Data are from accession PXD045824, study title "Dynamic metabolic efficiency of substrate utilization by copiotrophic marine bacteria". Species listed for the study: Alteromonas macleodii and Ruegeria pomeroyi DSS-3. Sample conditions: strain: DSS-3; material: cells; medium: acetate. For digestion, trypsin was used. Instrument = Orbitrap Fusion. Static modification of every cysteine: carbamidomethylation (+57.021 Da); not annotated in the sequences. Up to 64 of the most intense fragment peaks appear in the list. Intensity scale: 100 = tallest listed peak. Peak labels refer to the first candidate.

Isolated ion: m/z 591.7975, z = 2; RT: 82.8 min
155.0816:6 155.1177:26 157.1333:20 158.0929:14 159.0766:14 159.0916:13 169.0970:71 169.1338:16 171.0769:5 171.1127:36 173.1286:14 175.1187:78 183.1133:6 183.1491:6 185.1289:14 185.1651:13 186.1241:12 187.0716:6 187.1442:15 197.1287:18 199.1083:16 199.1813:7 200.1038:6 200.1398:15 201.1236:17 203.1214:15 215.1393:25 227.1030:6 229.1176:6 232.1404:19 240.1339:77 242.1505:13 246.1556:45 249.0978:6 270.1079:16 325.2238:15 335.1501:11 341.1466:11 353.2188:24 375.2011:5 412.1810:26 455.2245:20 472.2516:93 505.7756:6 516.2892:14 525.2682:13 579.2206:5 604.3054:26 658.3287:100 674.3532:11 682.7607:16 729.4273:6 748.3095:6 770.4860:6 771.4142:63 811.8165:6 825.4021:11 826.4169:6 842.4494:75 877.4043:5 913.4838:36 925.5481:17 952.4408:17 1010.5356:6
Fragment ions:
175.1187 → y1 +R
246.1556 → y2 +A
375.2011 → y3 +E
472.2516 → y4 +P
658.3287 → y5 +W
771.4142 → y6 +L
842.4494 → y7 +A
913.4838 → y8 +A
1010.5356 → y9 +P
505.7756 → y9^2
270.1079 → b3 +GDP
341.1466 → b4 +A
412.1810 → b5 +A
525.2682 → b6 +L
158.0929 → y1-NH3
455.2245 → y4-NH3
157.1333 → internal AL-CO
169.0970 → internal PA
185.1289 → internal AL
199.1083 → internal PE-CO
227.1030 → internal PE
240.1339 → internal PAA
353.2188 → internal PAAL
159.0916 → W immonium
Candidate: GDPAALWPEAR (prob. 0.99)
Elemental formula: C53H79N15O16
Theoretical neutral mass: 1181.5829 Da
Precursor mass error: -2.1 ppm
Matched intensity: 63%
Bond coverage: 9 of 10
Protein: Epoxyqueuosine reductase (queG, Q5LM00)
Protein positions: 59-69
Neutral mass: 1181.580 Da
Order taken from the database: G1-D2